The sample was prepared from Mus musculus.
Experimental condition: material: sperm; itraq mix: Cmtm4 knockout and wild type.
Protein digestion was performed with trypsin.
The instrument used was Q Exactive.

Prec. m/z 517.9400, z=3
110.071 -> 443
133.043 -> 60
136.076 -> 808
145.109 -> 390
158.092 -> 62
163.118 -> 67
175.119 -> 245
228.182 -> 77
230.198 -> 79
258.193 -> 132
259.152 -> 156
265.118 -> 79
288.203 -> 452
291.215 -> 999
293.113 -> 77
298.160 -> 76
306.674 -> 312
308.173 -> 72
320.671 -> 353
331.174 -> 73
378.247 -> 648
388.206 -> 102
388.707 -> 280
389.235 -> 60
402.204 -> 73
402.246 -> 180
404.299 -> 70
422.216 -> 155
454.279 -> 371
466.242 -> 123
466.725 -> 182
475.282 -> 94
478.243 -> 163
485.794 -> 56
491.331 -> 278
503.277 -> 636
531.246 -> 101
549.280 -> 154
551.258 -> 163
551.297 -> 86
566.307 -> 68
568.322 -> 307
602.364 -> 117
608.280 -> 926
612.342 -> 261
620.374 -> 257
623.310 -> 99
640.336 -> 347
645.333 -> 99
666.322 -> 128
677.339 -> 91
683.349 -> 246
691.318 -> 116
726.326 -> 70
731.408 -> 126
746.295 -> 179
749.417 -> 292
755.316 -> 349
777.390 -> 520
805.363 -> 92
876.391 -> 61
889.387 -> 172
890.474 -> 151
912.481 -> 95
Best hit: (itraq4)-LMNHYEEISK(itraq4) (confidence 99%)
Modifications: an iTRAQ 4-plex tag on the N-terminus and an iTRAQ 4-plex tag on K10 | Theoretical neutral mass: 1550.8006 Da | Share of listed intensity explained: 50% | Cleavages seen: 9 of 9 | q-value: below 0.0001 | Protein: EF-hand calcium-binding domain-containing protein 6 (Efcab6, Q6P1E8) | Species: Mus musculus
Assignments: 110.071: Imm-H, 136.076: Imm-Y, 145.109: cleaved tag, 230.198: a_1, 258.193: b_1, 265.118: YE-28 internal, 291.215: y_1, 293.113: YE internal, 320.671: b_4^2, 378.247: y_2, 389.235: b_2, 402.204: b_5^2, 466.725: b_6^2, 475.282: a_3, 491.331: y_3, 503.277: b_3, 531.246: b_7^2, 602.364: y_4-18, 612.342: a_4, 620.374: y_4, 623.310: b_4-17, 640.336: b_4, 731.408: y_5-18, 749.417: y_5, 912.481: y_6